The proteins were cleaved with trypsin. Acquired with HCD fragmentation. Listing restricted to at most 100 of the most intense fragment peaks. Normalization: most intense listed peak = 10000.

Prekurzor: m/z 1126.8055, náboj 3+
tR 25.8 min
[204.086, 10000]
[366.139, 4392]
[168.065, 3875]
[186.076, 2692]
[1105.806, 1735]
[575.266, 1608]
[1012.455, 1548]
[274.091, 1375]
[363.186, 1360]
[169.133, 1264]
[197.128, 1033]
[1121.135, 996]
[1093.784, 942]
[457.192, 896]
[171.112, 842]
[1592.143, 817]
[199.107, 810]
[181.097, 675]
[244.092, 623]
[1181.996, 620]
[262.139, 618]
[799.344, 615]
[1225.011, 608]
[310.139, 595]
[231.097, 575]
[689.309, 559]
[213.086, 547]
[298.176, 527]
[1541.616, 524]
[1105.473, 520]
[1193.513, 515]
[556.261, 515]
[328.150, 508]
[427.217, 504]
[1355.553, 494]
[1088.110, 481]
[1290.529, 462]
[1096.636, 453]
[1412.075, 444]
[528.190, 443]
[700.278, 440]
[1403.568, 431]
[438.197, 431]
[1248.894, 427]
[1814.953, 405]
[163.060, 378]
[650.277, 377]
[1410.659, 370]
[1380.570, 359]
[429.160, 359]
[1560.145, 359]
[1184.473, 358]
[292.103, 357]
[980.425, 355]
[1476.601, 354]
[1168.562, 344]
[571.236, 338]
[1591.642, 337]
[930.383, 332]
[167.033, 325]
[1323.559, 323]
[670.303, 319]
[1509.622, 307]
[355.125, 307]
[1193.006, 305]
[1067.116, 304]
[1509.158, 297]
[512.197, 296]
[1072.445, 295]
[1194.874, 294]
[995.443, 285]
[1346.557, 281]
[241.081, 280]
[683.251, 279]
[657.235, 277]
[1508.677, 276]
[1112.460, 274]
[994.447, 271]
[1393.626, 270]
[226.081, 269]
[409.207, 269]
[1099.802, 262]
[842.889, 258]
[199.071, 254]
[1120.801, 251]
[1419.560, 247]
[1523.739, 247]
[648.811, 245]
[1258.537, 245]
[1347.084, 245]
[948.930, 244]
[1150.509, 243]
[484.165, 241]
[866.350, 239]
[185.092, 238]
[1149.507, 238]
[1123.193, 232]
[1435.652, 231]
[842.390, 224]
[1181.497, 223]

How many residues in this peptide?
Length: 29 residues.

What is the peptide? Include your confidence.
VPTEENEMSSEADM[Oxidation]EC[Carbamidomethyl]LNQRPPENPDTDK - 99%

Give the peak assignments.
y2 = 262.139, y3 = 363.186, y5 = 575.266, y6 = 689.309, y9 = 1012.455, y10 = 1168.562, y11++ = 648.811, y12 = 1410.659, y13 = 1523.739, y14++ = 842.390, y16++ = 980.425, y20++ = 1181.497, y21++ = 1225.011, y22++ = 1290.529, y24++ = 1412.075, y25++ = 1476.601, y27++ = 1591.642, y28+++ = 1093.784, b2 = 197.128, b3 = 298.176, b4 = 427.217, b5 = 556.261, b6 = 670.303, b7 = 799.344, b8 = 930.383, b13 = 1419.560, y4-NH3++ = 231.097, y9-H2O = 994.447, y12-NH3 = 1393.626, y21-CH4SO++ = 1193.006, y22-CH4SO++ = 1258.537, y24-NH3++ = 1403.568, b4-H2O = 409.207, a2 = 169.133, precursor-CH4SO+++ = 1105.473, precursor-H2O+++ = 1120.801, precursor-NH3+++ = 1121.135, internal PTE-H2O = 310.139, internal PTE = 328.150, internal PDTD = 429.160, internal PPEN = 438.197, internal PTEE = 457.192, internal PTEEN = 571.236, internal PPENPD = 650.277, internal PTEENE = 700.278, y14++ isotope = 842.889, y9-H2O isotope = 995.443, precursor-CH4SO+++ isotope = 1105.806, y21-CH4SO++ isotope = 1193.513, y27++ isotope = 1592.143